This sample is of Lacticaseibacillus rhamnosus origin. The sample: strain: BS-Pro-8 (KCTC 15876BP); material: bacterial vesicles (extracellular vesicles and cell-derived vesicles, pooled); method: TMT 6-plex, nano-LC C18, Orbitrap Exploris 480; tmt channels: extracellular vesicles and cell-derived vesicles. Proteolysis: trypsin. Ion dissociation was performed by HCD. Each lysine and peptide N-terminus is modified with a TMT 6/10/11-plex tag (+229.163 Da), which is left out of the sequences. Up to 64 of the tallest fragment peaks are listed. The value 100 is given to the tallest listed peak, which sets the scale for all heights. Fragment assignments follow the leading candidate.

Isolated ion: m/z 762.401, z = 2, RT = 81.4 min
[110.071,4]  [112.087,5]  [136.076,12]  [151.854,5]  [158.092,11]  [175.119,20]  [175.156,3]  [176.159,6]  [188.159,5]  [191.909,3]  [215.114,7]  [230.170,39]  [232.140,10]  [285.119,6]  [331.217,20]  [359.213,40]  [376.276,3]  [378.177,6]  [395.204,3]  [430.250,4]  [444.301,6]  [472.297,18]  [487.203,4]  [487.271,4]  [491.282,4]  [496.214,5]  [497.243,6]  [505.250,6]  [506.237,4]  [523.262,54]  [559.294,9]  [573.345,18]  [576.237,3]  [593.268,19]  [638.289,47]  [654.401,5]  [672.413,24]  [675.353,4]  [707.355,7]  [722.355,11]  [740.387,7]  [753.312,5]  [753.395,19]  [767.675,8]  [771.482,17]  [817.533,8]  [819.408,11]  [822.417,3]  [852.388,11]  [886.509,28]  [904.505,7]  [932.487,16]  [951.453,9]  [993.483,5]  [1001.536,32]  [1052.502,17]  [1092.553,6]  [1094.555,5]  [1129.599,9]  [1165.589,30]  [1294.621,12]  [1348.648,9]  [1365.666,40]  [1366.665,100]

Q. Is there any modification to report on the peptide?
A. Modifications to report: none.

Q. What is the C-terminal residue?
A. Arginine [R].

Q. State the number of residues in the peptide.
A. Length: 11 residues.

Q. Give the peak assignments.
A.
R-NH3 immonium 112.087
Y immonium 136.076
y1-NH3 158.092
y1 175.119
y2-NH3 215.114
whole tag 230.170
y2 232.140
a1 331.217
b1 359.213
y3-NH3 378.177
y3 395.204
a2 444.301
b2 472.297
y4-H2O 505.250
y4-NH3 506.237
y4 523.262
b3 573.345
y5 638.289
b4-H2O 654.401
b4 672.413
y6 753.312
precursor-H2O²⁺ 753.395
b5 771.482
y7 852.388
b6 886.509
y8 951.453
b7 1001.536
y9 1052.502
b8 1129.599
y10 1165.589

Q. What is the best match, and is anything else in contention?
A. ELTVVDDQYGR
Match confidence: 99%

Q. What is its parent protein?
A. dTDP-4-dehydrorhamnose reductase (rmlD, Q58Z15), residues 173 to 183 (shared; other genes: 2).